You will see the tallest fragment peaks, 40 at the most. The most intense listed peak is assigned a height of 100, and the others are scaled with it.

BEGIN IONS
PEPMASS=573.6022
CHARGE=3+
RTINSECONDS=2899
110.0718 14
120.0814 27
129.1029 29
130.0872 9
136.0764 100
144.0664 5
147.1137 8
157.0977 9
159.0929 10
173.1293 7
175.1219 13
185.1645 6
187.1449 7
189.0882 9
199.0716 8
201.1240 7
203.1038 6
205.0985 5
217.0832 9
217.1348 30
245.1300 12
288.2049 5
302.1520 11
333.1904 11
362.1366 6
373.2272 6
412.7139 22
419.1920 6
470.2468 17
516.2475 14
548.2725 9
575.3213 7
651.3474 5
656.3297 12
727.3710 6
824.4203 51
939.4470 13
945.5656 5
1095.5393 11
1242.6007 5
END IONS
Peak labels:
m/z 136.0764: imm(Y)
m/z 824.4203: y7
m/z 217.1348: PF-CO internal
m/z 129.1029: GV-CO internal
m/z 120.0814: imm(F)
m/z 412.7139: y7++
m/z 470.2468: y4
m/z 110.0718: imm(H)
m/z 516.2475: PFGVD internal
m/z 939.4470: y8
m/z 175.1219: y1
m/z 656.3297: y5
m/z 245.1300: PF internal
m/z 333.1904: y3
m/z 302.1520: PFG internal
m/z 1095.5393: y10
m/z 159.0929: imm(W)
m/z 157.0977: GV internal
m/z 217.0832: b2
m/z 548.2725: y10++
m/z 189.0882: a2
m/z 199.0716: b2-H2O
m/z 362.1366: b3-H2O
m/z 419.1920: FGVD internal
m/z 727.3710: y6
m/z 205.0985: FG internal
m/z 1242.6007: y11
Suggested sequence: DTYPFGVDPAWHGTR
Assignment confidence: 99%
Molecular formula: C79H107N21O23; Error: -0.1 ppm; Intensity explained: 85%; Cleavages seen: 10 of 14; Neutral mass: 1717.785 Da; Order not shown by the fragments: D1-T2, Y3-P4, G6-V7, G13-T14

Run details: The digestion used trypsin. The spectra were recorded with HCD fragmentation.